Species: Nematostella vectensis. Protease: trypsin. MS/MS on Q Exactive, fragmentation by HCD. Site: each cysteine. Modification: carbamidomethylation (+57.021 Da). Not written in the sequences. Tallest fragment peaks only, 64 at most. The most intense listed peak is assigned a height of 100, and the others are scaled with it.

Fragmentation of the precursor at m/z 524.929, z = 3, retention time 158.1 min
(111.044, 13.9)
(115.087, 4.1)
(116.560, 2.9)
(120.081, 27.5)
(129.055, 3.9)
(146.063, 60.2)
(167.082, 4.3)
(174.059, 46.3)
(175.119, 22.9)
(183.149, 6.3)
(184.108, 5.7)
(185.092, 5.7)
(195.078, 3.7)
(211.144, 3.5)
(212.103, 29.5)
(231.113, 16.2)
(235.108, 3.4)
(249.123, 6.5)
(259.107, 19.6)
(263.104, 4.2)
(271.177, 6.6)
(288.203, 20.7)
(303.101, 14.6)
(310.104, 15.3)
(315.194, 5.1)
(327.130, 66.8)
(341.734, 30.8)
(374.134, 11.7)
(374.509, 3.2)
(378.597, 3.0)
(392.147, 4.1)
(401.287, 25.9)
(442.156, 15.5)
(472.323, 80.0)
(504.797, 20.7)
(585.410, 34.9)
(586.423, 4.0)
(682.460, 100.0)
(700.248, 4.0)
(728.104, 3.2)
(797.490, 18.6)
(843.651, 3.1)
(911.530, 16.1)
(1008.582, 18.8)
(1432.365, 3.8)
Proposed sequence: [+42.0106]-MEFDPNDPLAILR
Reliability: 99%
Could also be: nothing close
Modifications: acetylation on the N-terminus | Formula: C70H109N17O22S | Calculated monoisotopic mass: 1571.7654 Da | Explained intensity: 85% | Backbone bonds with an ion: 11 of 12 | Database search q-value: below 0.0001
Ions assigned:
682.460	y6
472.323	y4
327.130	internal DPN
146.063	a1
174.059	b1
585.410	y5
341.734	y6++
212.103	internal PN
120.081	imm. F
401.287	y3
175.119	y1
288.203	y2
504.797	y9++
1008.582	y9
797.490	y7
911.530	y8
442.156	internal DPND
303.101	b2
374.134	internal EFD-H2O
271.177	y2-NH3
183.149	internal PL-CO
184.108	internal PN-CO
263.104	internal FD
392.147	internal EFD
211.144	internal PL
235.108	internal FD-CO